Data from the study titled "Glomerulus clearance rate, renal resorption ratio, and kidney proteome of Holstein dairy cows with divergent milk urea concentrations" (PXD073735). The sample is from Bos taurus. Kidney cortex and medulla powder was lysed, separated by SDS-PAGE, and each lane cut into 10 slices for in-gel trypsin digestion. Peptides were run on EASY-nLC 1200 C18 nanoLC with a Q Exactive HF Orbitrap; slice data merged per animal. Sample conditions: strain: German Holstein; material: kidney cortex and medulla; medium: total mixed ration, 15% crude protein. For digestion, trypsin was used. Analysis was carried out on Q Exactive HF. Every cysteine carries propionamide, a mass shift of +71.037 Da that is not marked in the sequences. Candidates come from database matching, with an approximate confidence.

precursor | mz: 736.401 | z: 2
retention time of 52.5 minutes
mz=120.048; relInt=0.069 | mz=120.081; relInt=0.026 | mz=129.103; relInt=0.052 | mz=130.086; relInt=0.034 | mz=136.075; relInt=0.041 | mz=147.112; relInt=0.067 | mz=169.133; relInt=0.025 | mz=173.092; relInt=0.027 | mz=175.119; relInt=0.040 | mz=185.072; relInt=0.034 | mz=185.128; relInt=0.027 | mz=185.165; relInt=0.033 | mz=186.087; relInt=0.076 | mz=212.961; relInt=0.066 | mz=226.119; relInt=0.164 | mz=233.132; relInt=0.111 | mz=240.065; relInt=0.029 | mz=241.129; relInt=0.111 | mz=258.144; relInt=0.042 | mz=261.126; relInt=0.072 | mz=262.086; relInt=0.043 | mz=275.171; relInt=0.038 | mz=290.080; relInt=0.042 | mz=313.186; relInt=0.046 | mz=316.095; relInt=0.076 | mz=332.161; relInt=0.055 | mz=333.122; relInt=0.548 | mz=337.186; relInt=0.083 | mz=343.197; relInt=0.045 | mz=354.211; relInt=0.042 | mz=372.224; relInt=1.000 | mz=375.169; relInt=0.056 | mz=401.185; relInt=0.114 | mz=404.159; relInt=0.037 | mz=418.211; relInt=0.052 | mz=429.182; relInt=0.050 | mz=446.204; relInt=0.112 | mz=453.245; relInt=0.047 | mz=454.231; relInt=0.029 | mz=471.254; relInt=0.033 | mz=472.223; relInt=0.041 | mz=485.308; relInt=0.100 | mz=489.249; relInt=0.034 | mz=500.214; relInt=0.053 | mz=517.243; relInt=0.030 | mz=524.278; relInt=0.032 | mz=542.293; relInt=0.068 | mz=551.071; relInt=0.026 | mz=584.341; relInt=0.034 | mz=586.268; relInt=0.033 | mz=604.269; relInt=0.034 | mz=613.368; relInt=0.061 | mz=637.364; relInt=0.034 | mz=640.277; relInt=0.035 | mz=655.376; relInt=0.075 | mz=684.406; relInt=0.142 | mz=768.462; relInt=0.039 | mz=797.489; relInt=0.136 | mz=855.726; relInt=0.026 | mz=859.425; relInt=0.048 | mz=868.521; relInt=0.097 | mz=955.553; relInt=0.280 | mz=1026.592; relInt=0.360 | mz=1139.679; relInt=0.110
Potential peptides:
1. ANM(+15.99)IASALAQIPQK: 0.95
Share of listed intensity explained: 78% | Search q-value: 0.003 | Source protein: UDP-glucuronosyltransferase (LOC100138004, E1BBB3) | Neutral mass: 1470.787 Da | Residues the ladder does not order: A1-N2
Marked peaks:
129.10 y1-H2O
130.09 y1-NH3
147.11 y1
185.13 int. IA
186.09 b2
226.12 int. PQ
233.13 int. M(+15.99)I-CO
258.14 y2-NH3
261.13 int. M(+15.99)I
262.09 int. NM(+15.99)
275.17 y2
313.19 int. LAQ
316.10 b3-NH3
332.16 int. M(+15.99)IA
333.12 b3
343.20 int. IASA
354.21 y3-H2O
372.22 y3
375.17 int. NM(+15.99)I
418.21 a4
429.18 b4-NH3
446.20 b4
453.25 b5-CH4SO
485.31 y4
489.25 a5
500.21 b5-NH3
517.24 b5
586.27 b6-H2O
604.27 b6
613.37 y5
684.41 y6
797.49 y7
859.43 b9
868.52 y8
955.55 y9
1026.59 y10
1139.68 y11